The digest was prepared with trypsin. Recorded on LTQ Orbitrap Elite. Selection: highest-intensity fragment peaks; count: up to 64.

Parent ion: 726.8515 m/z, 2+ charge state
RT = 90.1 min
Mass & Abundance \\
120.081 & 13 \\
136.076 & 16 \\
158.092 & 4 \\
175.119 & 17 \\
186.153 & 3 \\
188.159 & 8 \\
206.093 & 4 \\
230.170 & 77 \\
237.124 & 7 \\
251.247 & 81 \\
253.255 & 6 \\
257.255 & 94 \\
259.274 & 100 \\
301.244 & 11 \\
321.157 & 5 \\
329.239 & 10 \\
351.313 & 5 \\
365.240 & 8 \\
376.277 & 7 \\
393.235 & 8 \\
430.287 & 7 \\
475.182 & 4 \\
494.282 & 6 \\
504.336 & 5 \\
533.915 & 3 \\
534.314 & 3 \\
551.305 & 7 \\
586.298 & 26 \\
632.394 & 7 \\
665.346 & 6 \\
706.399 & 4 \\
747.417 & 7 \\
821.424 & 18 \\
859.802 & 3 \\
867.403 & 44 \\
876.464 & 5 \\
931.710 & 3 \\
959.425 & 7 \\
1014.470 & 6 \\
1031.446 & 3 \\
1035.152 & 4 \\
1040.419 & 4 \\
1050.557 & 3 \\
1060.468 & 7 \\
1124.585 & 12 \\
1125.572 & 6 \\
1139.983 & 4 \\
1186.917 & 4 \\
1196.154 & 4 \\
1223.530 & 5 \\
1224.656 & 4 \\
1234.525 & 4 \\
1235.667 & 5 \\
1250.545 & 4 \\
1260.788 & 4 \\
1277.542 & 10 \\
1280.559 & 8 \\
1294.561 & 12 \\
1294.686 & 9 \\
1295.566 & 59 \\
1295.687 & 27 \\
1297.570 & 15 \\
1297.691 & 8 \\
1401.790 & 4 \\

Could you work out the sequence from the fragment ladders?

Precursor (2+) at m/z 726.8515: neutral mass 1451.688 Da.

The y-ion series, read from the C-terminus, with a start of 19.018 (water plus a proton):
y1 175.119: +156.101 = R
y? 586.298: +411.179 = an unread stretch
y? 959.425: +373.127 = an unread stretch
y? 1060.468: +101.043 = T
Interval from the last y ion to the full peptide (MH+): 392.23 = Y with the terminal +229.16

From the N-terminus, the b series, with one proton (1.007) as its origin:
b1 393.235: +392.228 = Y with the terminal +229.16
b2 494.282: +101.047 = T
b3 551.305: +57.023 = G
b4 665.346: +114.041 = N
b6 867.403: +202.057 = a gap (could be D + S, in either order)
b7 1014.470: +147.067 = F
Remainder from the last b ion to MH+ minus water: 420.22 = an unread stretch

Between the cleavages of b 1014.470 and y 175.119, by the precursor mass: 264.11 = a gap (could be T + Y, in either order)

Sequence with mass gaps: (tmt)-YTGN<gap 202.057>F<gap 264.11>R.

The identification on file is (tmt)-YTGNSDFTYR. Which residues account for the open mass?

202.057 Da is SD, whose residues add up to 202.059.
264.11 Da is TY, whose residues add up to 264.111.
Peptide mass: 1451.688 Da (calculated).

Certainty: 99%
Peaks accounted for: 120.081 is imm(F); 136.076 is imm(Y); 158.092 is y1-NH3+; 175.119 is y1+; 230.170 is cleaved tag; 321.157 is y2-NH3+; 365.240 is a1+; 393.235 is b1+; 494.282 is b2+; 551.305 is b3+; 586.298 is y4+; 665.346 is b4+; 867.403 is b6+; 959.425 is y8+; 1014.470 is b7+; 1060.468 is y9+